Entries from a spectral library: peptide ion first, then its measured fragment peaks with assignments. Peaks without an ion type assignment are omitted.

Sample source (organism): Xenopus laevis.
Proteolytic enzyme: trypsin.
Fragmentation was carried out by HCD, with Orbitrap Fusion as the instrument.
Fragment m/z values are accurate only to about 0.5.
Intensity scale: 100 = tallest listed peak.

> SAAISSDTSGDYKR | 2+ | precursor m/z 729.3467
(1300.67 3) = y12 13C
(1299.56 7) = y12
(1229.60 13) = y11 13C
(1228.55 16) = y11
(1210.53 3) = y11-H2O
(1116.37 65) = y10 13C
(1115.42 100) = y10
(1029.35 16) = y9 13C
(1028.37 40) = y9
(942.37 11) = y8 13C
(941.26 17) = y8
(827.34 16) = y7 13C
(826.31 32) = y7
(725.30 12) = y6
(650.73 11) = y12++
(638.26 10) = y5
(615.22 12) = y11++ or b7-NH3
(581.26 5) = y4
(558.19 12) = y10++
(514.86 5) = y9++
(499.08 4) = b6-H2O
(466.20 16) = y3
(430.19 5) = b5
(343.12 9) = b4
(315.24 21) = a4
(303.21 4) = y2
(230.02 97) = b3
(175.14 13) = y1
(159.00 32) = b2
(131.09 9) = a2
Posterior probability: 0.99